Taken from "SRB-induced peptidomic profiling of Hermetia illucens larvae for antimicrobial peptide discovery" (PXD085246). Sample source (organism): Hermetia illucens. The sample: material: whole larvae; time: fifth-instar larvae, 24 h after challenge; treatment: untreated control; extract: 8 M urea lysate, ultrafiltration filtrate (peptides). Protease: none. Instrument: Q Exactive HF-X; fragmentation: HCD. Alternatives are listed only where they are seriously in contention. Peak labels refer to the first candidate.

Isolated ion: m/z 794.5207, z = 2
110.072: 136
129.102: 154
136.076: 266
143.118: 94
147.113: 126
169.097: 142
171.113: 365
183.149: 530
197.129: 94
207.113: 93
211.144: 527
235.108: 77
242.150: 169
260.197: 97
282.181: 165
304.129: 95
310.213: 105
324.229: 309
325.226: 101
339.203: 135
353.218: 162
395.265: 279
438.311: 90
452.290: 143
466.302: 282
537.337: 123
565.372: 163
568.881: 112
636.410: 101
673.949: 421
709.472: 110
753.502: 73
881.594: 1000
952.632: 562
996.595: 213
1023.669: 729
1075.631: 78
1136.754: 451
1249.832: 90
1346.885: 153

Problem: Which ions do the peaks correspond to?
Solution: 147.11: y1 +K, 260.20: y2 +L, 881.59: y8, 952.63: y9 +A, 1023.67: y10 +A, 1136.75: y11 +L, 568.88: y11++, 1249.83: y12 +I, 1346.89: y13 +P, 673.95: y13++, 709.47: y14++ +A, 171.11: b2 +VA, 242.15: b3 +A, 339.20: b4 +P, 452.29: b5 +I, 565.37: b6 +L, 636.41: b7 +A, 129.10: y1-H2O, 143.12: a2, 169.10: internal AP, 183.15: internal PI-CO, 211.14: internal PI, 282.18: internal API, 324.23: internal PIL, 353.22: internal AAPI, 395.27: internal APIL, 466.30: internal PILAA

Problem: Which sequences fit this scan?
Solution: VAAPILAAPAARLLLK
Estimated confidence: almost certain, 99%

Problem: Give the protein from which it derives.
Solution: Uncharacterized protein (HERILL_LOCUS5691, A0A7R8ULH2), residues 94 to 109.

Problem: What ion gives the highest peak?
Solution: At m/z 881.594: y8, corresponding to the last 8 residues (PAARLLLK), charge 1+.

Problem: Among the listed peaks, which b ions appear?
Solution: b2, b3, b4, b5, b6 and b7.

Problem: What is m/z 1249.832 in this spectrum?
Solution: m/z 1249.832 is identified as y12, representing the last 12 residues (ILAAPAARLLLK), charge 1+.